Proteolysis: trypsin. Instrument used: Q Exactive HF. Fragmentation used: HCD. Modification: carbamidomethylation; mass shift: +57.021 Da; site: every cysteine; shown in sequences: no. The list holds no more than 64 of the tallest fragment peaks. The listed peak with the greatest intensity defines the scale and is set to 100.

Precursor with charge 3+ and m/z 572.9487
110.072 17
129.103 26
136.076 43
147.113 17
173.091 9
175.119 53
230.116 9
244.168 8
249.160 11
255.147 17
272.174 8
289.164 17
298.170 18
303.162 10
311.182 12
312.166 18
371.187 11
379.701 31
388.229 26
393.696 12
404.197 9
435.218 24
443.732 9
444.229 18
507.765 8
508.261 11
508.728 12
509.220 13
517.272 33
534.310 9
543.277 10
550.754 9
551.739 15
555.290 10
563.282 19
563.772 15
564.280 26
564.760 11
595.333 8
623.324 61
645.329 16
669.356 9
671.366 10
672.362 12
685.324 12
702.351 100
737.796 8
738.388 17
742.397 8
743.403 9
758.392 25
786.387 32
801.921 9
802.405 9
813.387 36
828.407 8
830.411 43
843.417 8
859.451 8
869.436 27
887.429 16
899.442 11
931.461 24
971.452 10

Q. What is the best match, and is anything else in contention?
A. PGRPSQYTQGQEVNR
Confidence: 0.99
Lower-ranked matches: none in contention

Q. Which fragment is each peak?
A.
y6	702.351
b6	623.324
y1	175.119
y7	830.411
immonium Y	136.076
y7-NH3	813.387
y4	517.272
b7	786.387
y3	388.229
a7	758.392
b8-H2O 2+	435.218
y8	931.461
b6 2+	312.166
y2	289.164
b8	887.429
y5	645.329
b7 2+	393.696
b3	311.182
y6-NH3	685.324
b6-H2O 2+	303.162
a6	595.333